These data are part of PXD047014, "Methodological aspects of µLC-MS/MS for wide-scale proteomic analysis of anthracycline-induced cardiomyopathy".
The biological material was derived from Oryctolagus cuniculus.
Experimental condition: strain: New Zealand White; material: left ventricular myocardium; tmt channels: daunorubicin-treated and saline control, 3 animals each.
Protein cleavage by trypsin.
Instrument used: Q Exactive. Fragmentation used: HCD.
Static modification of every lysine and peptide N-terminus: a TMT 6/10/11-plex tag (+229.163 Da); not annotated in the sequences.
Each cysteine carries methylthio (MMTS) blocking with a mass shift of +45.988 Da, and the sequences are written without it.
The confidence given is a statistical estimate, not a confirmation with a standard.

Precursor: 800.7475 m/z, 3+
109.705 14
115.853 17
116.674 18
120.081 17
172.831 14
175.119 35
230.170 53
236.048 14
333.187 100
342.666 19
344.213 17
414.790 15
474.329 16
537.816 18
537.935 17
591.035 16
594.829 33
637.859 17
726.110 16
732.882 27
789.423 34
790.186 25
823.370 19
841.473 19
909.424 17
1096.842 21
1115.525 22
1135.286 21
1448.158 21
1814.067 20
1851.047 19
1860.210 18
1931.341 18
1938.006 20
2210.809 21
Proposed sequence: DLKEEDFELLCLDGTR [probable]
Formula: C98[13C]8H172N22[15N]2O34S2
Calculated monoisotopic mass: 2399.2118 Da
Mass error: +3.7 ppm
Explained intensity: 39%
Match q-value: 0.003
Order not shown by the fragments: D1-D6, F7-E8, L10-D13, G14-T15
Peak labels: y3 (333.187); tag ion (230.170); y1 (175.119); b9++ (789.423); b6++ (594.829); b8++ (732.882); y7 (823.370); imm. F (120.081)